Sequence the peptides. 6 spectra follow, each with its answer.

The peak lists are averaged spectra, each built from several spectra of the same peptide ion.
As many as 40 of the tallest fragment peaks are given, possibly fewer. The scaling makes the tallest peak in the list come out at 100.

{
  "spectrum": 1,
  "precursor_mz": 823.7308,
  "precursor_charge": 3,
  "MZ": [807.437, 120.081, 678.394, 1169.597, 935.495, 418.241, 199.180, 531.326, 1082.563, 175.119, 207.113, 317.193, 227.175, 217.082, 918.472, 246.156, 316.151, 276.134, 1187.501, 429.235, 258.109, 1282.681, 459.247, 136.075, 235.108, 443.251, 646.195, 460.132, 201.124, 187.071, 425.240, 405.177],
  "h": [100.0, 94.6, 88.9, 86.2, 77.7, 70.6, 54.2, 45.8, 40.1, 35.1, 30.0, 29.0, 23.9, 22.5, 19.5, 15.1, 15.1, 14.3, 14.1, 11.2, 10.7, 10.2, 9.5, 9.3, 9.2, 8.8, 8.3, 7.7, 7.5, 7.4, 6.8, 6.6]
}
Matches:
1) LISEVDGDGDGEISFQEFLTAAR, 0.99
Backbone bonds with an ion: 13 of 22
Peak assignments:
  807.44 y7
  120.08 immonium F
  678.39 y6
  1169.60 y10
  935.50 y8
  418.24 y4
  199.18 a2
  531.33 y5
  1082.56 y9
  175.12 y1
  207.11 internal SF-CO
  317.19 y3
  227.18 b2
  217.08 internal SE
  918.47 y8-NH3
  246.16 y2
  316.15 internal SEV
  276.13 internal FQ
  1187.50 b12
  429.24 internal ISEV
  258.11 internal QE
  1282.68 y11
  459.25 y8-H2O++
  235.11 internal SF
  443.25 b4
  201.12 internal IS
  187.07 internal GE
  425.24 b4-H2O
  405.18 internal FQE

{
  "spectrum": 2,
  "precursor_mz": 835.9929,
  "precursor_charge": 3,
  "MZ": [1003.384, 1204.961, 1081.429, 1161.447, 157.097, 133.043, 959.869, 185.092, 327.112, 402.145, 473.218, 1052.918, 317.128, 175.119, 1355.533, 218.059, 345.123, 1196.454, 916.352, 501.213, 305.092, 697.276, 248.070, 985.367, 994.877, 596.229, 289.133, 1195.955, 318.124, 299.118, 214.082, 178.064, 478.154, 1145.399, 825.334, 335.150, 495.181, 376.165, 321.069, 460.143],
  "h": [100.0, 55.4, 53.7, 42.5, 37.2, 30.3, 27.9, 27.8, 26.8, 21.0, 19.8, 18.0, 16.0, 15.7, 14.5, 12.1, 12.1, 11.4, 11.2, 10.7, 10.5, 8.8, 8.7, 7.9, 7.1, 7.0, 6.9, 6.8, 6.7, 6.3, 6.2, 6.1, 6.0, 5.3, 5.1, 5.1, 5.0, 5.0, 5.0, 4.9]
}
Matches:
1) PSC[Carbamidomethyl]GVSSC[Carbamidomethyl]C[Carbamidomethyl]RPLC[Carbamidomethyl]C[Carbamidomethyl]QTTC[Carbamidomethyl]C[Carbamidomethyl]R, 0.99
Backbone bonds with an ion: 16 of 19
Protein match: Keratin-associated protein 4-1 (KRTAP4-1, Q9BYQ7)
Residues: 114-133
Protein's organism: Homo sapiens
Peak assignments:
  1003.38 y15++
  1204.96 y19++
  1081.43 y17++
  1161.45 y18++
  157.10 a2
  133.04 immonium C(cam)
  959.87 y14++
  185.09 b2
  327.11 b3-H2O
  402.15 b4
  473.22 a5
  1052.92 y16++
  317.13 a3
  175.12 y1
  1355.53 y10
  218.06 internal C[Carbamidomethyl]G
  345.12 b3
  1196.45 y19-NH3++
  916.35 y13++
  501.21 b5
  305.09 internal SC[Carbamidomethyl]G
  697.28 y5
  248.07 internal SC[Carbamidomethyl]
  985.37 y7
  994.88 y15-NH3++
  596.23 y4
  1195.96 y19-H2O++
  318.12 y2-NH3
  478.15 y3-NH3
  1145.40 y8
  825.33 y6
  335.15 y2
  495.18 y3
  321.07 internal C[Carbamidomethyl]C[Carbamidomethyl]

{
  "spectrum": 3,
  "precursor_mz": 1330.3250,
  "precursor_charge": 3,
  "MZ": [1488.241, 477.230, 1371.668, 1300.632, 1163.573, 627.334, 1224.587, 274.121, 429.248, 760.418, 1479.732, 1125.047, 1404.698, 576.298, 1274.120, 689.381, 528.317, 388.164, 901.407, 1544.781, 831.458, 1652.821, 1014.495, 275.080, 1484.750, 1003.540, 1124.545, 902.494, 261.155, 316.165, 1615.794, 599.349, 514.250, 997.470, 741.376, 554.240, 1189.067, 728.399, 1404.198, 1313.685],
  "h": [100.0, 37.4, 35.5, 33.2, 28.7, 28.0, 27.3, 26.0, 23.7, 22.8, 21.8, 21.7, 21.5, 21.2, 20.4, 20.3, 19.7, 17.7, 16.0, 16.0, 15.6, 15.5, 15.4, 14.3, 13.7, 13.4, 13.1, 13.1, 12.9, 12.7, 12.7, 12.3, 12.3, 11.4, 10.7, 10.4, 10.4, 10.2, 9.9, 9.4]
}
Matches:
1) LC[Carbamidomethyl]NPSLSELPAFLVAEGGLNSGFMIAHC[Carbamidomethyl]TAAALVSENK, 0.99
Backbone bonds with an ion: 23 of 37
Protein match: Histidine ammonia-lyase (HAL, P42357)
Residues: 474-511
Protein's organism: Homo sapiens
Peak assignments:
  1488.24 y29++
  477.23 y4
  1371.67 y13
  1300.63 y12
  1163.57 y11
  627.33 internal PSLSEL
  1224.59 y24++
  274.12 b2
  429.25 internal LPAF
  760.42 y7
  1479.73 y29-NH3++
  1125.05 y22++ 13C
  1404.70 b27-H2O++
  576.30 y5
  1274.12 y25++
  689.38 y6
  528.32 internal PAFLV
  388.16 b3
  901.41 b8
  1544.78 y30++
  831.46 y8
  1652.82 y32++
  1014.50 b9
  275.08 internal C[Carbamidomethyl]N
  1484.75 y14
  1003.54 y10
  1124.55 y22++
  902.49 y9
  261.16 y2
  316.17 internal PAF
  1615.79 y15
  599.35 internal PAFLVA
  514.25 internal PSLSE
  997.47 b9-NH3
  554.24 b5-H2O
  1189.07 y23++
  1404.20 y27++

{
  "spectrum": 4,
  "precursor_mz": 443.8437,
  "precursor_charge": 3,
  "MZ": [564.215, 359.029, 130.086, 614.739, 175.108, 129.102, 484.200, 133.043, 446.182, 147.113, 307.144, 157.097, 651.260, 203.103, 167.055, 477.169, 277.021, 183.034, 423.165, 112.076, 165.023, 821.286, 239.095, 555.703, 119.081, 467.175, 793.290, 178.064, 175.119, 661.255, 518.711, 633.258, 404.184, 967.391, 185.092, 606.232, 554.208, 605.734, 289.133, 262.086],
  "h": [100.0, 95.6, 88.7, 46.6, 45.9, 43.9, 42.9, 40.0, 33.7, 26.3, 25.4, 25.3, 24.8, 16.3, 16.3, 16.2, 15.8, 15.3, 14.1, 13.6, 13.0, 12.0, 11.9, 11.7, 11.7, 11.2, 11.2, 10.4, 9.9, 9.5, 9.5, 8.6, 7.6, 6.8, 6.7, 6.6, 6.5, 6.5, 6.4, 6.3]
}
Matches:
1) TTC[Carbamidomethyl]C[Carbamidomethyl]RPSC[Carbamidomethyl]C[Carbamidomethyl]K, 0.99
Backbone bonds with an ion: 9 of 9
Protein match: Keratin-associated protein 4-5 (KRTAP4-5, Q9BYR2)
Residues: 33-42
Protein's organism: Homo sapiens
Peak assignments:
  564.22 y8++
  130.09 y1-NH3
  614.74 y9++
  175.11 a2
  129.10 y1-H2O
  484.20 y7++
  133.04 immonium C(cam)
  147.11 y1
  307.14 y2
  651.26 y5
  203.10 b2
  477.17 internal C[Carbamidomethyl]C[Carbamidomethyl]R
  555.70 y8-NH3++
  467.18 y3
  661.26 b5-H2O
  404.18 y6++
  967.39 y7
  185.09 b2-H2O
  606.23 y9-H2O++ 13C
  554.21 y4
  605.73 y9-H2O++
  289.13 y2-H2O
  262.09 internal TC[Carbamidomethyl]

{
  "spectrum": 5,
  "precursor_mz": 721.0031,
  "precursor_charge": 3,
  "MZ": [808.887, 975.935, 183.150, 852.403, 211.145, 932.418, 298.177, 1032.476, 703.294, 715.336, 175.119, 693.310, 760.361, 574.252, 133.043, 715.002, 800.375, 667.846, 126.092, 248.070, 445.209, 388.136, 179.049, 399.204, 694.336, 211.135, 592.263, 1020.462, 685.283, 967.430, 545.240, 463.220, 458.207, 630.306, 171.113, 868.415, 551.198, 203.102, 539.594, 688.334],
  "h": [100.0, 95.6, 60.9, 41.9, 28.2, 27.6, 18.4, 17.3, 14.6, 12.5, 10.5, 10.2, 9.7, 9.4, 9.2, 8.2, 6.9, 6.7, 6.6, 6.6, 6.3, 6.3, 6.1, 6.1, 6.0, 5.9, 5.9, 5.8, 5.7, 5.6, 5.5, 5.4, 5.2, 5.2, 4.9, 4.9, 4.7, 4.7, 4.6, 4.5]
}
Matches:
1) PLSC[Carbamidomethyl]SPGSSASAIC[Carbamidomethyl]RPTC[Carbamidomethyl]PR, 0.90
Backbone bonds with an ion: 9 of 19
Protein match: Keratin-associated protein 16-1 (KRTAP16-1, A8MUX0)
Residues: 356-375
Protein's organism: Homo sapiens
Peak assignments:
  808.89 y15++
  975.94 y18++
  183.15 a2
  852.40 y16++
  211.15 b2
  932.42 y17++
  298.18 b3
  1032.48 y19++
  715.34 p-NH3+++
  175.12 y1
  760.36 y14++
  133.04 immonium C(cam)
  715.00 p-H2O+++
  800.38 y15-NH3++
  248.07 internal SC[Carbamidomethyl]
  967.43 y18-NH3++
  545.24 b5
  458.21 b4
  630.31 y5
  688.33 y12++

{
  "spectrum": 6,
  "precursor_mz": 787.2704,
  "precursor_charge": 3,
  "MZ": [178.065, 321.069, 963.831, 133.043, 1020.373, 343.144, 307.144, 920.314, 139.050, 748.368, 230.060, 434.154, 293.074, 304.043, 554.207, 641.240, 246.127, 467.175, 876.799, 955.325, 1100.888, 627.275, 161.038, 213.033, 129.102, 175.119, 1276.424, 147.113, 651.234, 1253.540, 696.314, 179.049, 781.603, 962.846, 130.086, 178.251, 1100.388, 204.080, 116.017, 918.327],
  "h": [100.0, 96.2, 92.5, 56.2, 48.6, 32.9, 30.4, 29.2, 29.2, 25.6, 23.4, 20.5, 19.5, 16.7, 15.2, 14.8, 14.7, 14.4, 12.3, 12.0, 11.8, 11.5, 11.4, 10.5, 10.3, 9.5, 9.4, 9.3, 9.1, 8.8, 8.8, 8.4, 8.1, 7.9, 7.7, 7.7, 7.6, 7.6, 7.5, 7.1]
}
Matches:
1) C[Carbamidomethyl]C[Carbamidomethyl]ISSC[Carbamidomethyl]C[Carbamidomethyl]RPSC[Carbamidomethyl]C[Carbamidomethyl]MSSC[Carbamidomethyl]C[Carbamidomethyl]K, 0.99
Backbone bonds with an ion: 11 of 17
Protein match: Keratin-associated protein 4-7 (KRTAP4-7, Q9BYR0)
Residues: 79-96
Protein's organism: Homo sapiens
Peak assignments:
  321.07 b2
  963.83 y15++
  133.04 a1
  1020.37 y16++
  307.14 y2
  920.31 y14++
  434.15 b3
  293.07 a2
  554.21 y4
  641.24 y5
  467.18 y3
  876.80 y13++
  955.33 y15-NH3++
  1100.89 y17++ 13C
  129.10 y1-H2O
  1276.42 y10
  147.11 y1
  781.60 p-NH3+++
  130.09 y1-NH3
  1100.39 y17++

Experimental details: Source organism: Homo sapiens. Fragmentation was carried out by HCD.